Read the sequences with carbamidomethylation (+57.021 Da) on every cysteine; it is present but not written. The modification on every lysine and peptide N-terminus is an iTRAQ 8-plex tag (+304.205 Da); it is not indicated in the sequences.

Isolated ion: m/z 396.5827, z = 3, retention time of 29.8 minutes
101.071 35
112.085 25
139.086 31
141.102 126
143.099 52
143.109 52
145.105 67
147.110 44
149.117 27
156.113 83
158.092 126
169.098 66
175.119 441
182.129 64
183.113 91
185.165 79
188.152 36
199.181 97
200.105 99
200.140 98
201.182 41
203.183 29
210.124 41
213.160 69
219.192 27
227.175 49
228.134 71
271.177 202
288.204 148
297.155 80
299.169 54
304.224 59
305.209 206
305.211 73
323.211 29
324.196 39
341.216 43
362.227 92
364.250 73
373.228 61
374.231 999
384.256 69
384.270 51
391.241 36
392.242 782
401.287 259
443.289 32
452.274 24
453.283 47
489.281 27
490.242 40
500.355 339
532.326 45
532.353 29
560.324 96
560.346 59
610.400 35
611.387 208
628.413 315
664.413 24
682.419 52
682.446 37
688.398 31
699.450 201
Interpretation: SPAQVLLR (near certain, 99%)
PTMs: only the fixed ones; Theoretical neutral mass: 1186.7341 Da; Mass error: -6.5 ppm; Cleavages seen: 7 of 7; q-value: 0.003; Species: Felis catus
Identified fragments:
101.071 35 imm. Q
112.085 25 n/a
139.086 31 n/a
141.102 126 int(PA-CO)
143.099 52 n/a
143.109 52 n/a
145.105 67 n/a
147.110 44 n/a
149.117 27 n/a
156.113 83 n/a
158.092 126 y1-NH3
169.098 66 int(PA)
175.119 441 y1
182.129 64 n/a
183.113 91 n/a
185.165 79 int(VL-CO)
188.152 36 n/a
199.181 97 int(LL-CO)
200.105 99 int(AQ)
200.140 98 int(QV-CO)
201.182 41 n/a
203.183 29 n/a
210.124 41 n/a
213.160 69 int(VL)
219.192 27 n/a
227.175 49 int(LL)
228.134 71 int(QV)
271.177 202 y2-NH3
288.204 148 y2
297.155 80 int(PAQ)
299.169 54 int(AQV)
304.224 59 n/a
305.209 206 n/a
305.211 73 cleaved tag
323.211 29 n/a
324.196 39 n/a
341.216 43 int(QVL)
362.227 92 n/a
364.250 73 a1
373.228 61 n/a
374.231 999 n/a
384.256 69 y3-NH3
384.270 51 n/a
391.241 36 n/a
392.242 782 b1
401.287 259 y3
443.289 32 n/a
452.274 24 n/a
453.283 47 n/a
489.281 27 n/a
490.242 40 n/a
500.355 339 y4
532.326 45 n/a
532.353 29 n/a
560.324 96 n/a
560.346 59 n/a
610.400 35 n/a
611.387 208 y5-NH3
628.413 315 y5
664.413 24 n/a
682.419 52 y6-NH3
682.446 37 n/a
688.398 31 b4
699.450 201 y6

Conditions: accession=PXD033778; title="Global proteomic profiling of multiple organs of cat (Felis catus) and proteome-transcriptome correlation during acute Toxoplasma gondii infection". Sample species: Felis catus. The peptides result from digestion with trypsin. Spectrometer: TripleTOF 5600.